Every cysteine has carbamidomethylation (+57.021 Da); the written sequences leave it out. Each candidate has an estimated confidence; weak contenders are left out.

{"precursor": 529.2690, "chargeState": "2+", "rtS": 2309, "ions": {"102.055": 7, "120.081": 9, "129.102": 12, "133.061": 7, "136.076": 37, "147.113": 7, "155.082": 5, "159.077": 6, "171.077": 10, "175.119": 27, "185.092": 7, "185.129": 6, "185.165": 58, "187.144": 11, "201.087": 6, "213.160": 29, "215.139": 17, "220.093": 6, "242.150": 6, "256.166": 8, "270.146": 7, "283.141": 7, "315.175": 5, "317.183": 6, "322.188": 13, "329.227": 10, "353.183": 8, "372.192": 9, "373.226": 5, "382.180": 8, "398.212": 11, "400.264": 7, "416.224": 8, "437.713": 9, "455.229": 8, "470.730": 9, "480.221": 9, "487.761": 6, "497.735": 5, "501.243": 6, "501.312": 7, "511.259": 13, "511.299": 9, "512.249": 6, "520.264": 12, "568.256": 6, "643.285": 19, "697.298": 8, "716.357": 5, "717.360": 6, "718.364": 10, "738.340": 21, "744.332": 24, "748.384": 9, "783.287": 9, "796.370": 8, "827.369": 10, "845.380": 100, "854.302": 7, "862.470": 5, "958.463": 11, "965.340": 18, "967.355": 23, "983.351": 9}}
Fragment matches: y6 at 845.380; a2 at 185.165; Y immonium at 136.076; b2 at 213.160; y1 at 175.119; y5 at 744.332; y4 at 643.285; int(LT) at 215.139; p-H2O 2+ at 520.264; y7 at 958.463; int(LT-CO) at 187.144; y6-H2O at 827.369; y3 at 480.221; y7-H2O 2+ at 470.730
Possible sequences:
1) VLTTYSW(+31.99)R (prob. 90%)
Modified residues: dioxidation on W7
Monoisotopic mass: 1056.5240 Da
Explained intensity: 47%
Source protein: Matrix metalloproteinase-23 (MMP23B, O75900)
Location: 378-385
Neutral mass: 1056.523 Da

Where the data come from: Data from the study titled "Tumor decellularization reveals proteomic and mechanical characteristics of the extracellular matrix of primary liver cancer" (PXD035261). Species of origin: Homo sapiens. Proteolytic enzyme: trypsin. The instrument in this experiment was Orbitrap Fusion Lumos; ions were fragmented by HCD.